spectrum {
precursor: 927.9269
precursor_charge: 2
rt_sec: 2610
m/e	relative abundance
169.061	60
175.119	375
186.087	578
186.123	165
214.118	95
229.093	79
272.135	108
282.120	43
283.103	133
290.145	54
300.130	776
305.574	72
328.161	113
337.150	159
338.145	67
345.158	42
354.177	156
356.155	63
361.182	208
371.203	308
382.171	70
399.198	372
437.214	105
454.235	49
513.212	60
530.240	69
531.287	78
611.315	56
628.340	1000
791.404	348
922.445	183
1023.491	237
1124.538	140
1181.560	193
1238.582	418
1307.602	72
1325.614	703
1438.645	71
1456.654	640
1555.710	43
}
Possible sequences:
  ANNVMSGGTTMYPGIADR, 0.99
Modified residues: none
Elemental formula: C76H123N23O27S2
Calculated monoisotopic mass: 1853.8400 Da
Error: -0.4 ppm
Explained intensity: 92%
Bond coverage: 15 of 17
Source protein: Actin, alpha skeletal muscle (Acta1, P68134)
Position in protein: 297-314
Organism: Mus musculus
Measured neutral mass: 1853.839 Da
Specificity: one end was not made by the enzyme
Residues whose order the peaks leave open: A1-N2, G14-I15
Assigned peaks:
y1: 175.12
y2: 290.15
y3: 361.18
y5: 531.29
y6: 628.34
y7: 791.40
y8: 922.45
y9: 1023.49
y10: 1124.54
y11: 1181.56
y12: 1238.58
y13: 1325.61
y14: 1456.65
y15: 1555.71
b2: 186.09
b3: 300.13
b4: 399.20
b5: 530.24
y6-NH3: 611.32
y13-H2O: 1307.60
y14-H2O: 1438.65
b2-NH3: 169.06
b3-H2O: 282.12
b3-NH3: 283.10
b4-NH3: 382.17
b5-NH3: 513.21
a3: 272.14
a4: 371.20
int NV-CO: 186.12
int NV: 214.12
int NN: 229.09
int NNV: 328.16
int NVM: 345.16

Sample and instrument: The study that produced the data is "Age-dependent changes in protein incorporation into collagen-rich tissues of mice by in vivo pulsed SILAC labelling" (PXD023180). Source species: Mus musculus. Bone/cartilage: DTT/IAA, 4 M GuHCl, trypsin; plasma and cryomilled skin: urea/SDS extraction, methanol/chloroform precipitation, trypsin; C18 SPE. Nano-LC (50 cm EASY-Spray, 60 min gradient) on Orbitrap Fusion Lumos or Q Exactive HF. Conditions of this sample: treatment: pulsed SILAC heavy lysine diet. Protein cleavage by trypsin. Fragmentation by HCD.